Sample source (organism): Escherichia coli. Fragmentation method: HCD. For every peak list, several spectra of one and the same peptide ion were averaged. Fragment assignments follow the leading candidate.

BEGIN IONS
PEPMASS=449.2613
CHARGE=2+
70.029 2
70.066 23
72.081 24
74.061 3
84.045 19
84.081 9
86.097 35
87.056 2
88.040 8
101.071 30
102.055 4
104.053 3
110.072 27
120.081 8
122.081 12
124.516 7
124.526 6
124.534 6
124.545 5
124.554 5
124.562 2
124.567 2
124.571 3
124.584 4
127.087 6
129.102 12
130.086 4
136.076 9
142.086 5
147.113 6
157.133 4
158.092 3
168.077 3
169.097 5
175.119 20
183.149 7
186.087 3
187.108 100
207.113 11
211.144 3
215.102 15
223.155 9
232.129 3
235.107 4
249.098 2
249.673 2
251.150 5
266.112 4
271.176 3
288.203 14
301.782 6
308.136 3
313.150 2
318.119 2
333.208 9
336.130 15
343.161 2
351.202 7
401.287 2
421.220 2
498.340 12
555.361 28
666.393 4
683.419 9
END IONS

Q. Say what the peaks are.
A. 175.119 y1 +R, 288.203 y2 +L, 401.287 y3 +I, 498.340 y4 +P, 249.673 y4++, 555.361 y5 +G, 683.419 y6 +Q, 215.102 b2 +DV, 343.161 b3 +Q, 158.092 y1-NH3, 271.176 y2-NH3, 666.393 y6-NH3, 88.040 a1, 187.108 a2, 183.149 internal-PI-CO, 186.087 internal-QG, 211.144 internal-PI, 70.066 P immonium, 72.081 V immonium, 84.045 Q-NH3 immonium, 86.097 L/I immonium, 101.071 Q immonium

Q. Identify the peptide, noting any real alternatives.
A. {"DVQGPILR": 0.99}

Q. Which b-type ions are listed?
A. b2 and b3.